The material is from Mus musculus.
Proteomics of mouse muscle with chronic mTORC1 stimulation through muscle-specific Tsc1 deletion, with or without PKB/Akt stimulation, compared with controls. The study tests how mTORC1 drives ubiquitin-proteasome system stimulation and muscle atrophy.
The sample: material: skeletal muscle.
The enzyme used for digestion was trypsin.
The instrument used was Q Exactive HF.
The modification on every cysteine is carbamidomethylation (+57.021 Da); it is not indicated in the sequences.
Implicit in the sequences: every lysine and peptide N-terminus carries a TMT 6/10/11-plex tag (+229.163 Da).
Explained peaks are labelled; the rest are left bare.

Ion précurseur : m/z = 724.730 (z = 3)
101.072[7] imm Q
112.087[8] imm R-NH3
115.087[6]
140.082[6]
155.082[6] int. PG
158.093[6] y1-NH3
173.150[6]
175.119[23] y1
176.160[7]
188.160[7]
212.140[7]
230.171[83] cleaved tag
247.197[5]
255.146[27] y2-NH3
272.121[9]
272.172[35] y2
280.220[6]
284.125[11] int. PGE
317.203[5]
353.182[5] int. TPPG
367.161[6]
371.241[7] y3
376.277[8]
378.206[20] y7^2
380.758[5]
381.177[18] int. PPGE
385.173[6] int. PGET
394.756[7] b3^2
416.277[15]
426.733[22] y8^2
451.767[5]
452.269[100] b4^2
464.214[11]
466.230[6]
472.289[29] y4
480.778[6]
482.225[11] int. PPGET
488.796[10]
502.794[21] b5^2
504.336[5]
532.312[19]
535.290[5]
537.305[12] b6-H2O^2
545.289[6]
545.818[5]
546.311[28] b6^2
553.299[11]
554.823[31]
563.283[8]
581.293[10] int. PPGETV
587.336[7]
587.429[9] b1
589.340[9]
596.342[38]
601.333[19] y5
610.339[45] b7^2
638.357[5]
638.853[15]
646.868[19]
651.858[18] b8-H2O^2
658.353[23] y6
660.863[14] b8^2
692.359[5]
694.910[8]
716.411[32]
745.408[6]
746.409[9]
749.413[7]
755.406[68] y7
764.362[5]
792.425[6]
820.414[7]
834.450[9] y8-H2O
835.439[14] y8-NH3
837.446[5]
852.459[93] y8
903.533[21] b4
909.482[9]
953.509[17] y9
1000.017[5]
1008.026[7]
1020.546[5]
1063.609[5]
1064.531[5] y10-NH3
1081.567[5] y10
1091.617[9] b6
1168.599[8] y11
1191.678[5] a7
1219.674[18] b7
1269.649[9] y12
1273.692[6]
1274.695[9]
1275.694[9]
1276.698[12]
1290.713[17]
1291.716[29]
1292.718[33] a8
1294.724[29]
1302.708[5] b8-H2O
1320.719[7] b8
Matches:
  KSNDTSQTPPGETVPR: confident
Modifications: only the fixed ones
Share of listed intensity explained: 63%
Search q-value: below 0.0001
Observed mass: 2171.168 Da